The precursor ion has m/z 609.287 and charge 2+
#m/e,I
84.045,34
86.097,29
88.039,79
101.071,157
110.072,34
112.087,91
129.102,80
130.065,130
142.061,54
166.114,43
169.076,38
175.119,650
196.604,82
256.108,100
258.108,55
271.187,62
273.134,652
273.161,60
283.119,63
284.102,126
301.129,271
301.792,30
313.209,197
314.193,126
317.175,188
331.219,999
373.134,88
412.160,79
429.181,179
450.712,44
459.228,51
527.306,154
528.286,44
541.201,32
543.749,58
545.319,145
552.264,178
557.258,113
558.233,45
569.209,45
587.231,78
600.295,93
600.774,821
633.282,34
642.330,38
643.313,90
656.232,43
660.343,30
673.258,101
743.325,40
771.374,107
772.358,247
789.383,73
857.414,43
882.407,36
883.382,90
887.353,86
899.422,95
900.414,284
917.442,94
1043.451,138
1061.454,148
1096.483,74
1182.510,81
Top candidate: NWQEDVDRR
Posterior probability: 0.99
PTMs: none
Explained intensity: 78%
Bond coverage: 7 of 8
Precursor neutral mass: 1216.559 Da
Order not fixed by the main ion series: V6-D7
Peak assignments:
mz,ion
175.119,y1
331.219,y2
545.319,y4
273.161,y4++
660.343,y5
789.383,y6
917.442,y7
459.228,y7++
552.264,y8++
301.129,b2
558.233,b4
673.258,b5
887.353,b7
1043.451,b8
313.209,y2-H2O
314.193,y2-NH3
527.306,y4-H2O
528.286,y4-NH3
642.330,y5-H2O
643.313,y5-NH3
771.374,y6-H2O
772.358,y6-NH3
899.422,y7-H2O
900.414,y7-NH3
450.712,y7-NH3++
543.749,y8-NH3++
283.119,b2-H2O
284.102,b2-NH3
412.160,b3-NH3
541.201,b4-NH3
656.232,b5-NH3
273.134,a2
600.774,p-NH3++
258.108,QE internal
373.134,QED internal
84.045,imm E-H2O
88.039,imm D
101.071,imm Q
112.087,imm R-NH3

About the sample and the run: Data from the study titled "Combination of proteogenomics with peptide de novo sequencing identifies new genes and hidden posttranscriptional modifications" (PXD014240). Derived from Sordaria macrospora. The sample: strain: R19027 (wild type); genotype: wild type; genome: PRJNA391581; material: mycelium; time: 7 days; medium: BMM liquid medium; method: trypsin digestion, pH 8. Proteolysis was carried out with trypsin.